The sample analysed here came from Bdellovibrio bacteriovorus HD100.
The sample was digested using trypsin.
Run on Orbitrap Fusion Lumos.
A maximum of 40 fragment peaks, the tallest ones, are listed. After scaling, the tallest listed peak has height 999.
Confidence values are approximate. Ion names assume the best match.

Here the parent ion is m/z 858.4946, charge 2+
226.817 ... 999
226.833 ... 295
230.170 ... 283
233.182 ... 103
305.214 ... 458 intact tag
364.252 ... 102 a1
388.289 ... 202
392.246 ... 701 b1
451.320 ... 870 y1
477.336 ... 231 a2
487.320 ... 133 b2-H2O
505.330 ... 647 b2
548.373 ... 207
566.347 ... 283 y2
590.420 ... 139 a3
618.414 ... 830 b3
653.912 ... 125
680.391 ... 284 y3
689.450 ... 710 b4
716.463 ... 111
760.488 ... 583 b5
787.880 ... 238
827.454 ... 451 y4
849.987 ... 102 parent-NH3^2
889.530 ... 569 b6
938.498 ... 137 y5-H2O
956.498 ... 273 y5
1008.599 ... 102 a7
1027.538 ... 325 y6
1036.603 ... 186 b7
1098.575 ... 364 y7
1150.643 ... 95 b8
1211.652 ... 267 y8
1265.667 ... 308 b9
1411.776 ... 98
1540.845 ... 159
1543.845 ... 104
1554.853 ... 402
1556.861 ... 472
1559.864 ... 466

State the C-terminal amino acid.
Lysine (K)

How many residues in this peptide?
Number of residues: 10.

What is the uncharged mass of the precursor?
Computed: 1714.975 Da. Method: (m/z − 1.00728) × 2.

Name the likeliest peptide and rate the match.
(tmtpro)-SILAAEFNDK(tmtpro) - 0.99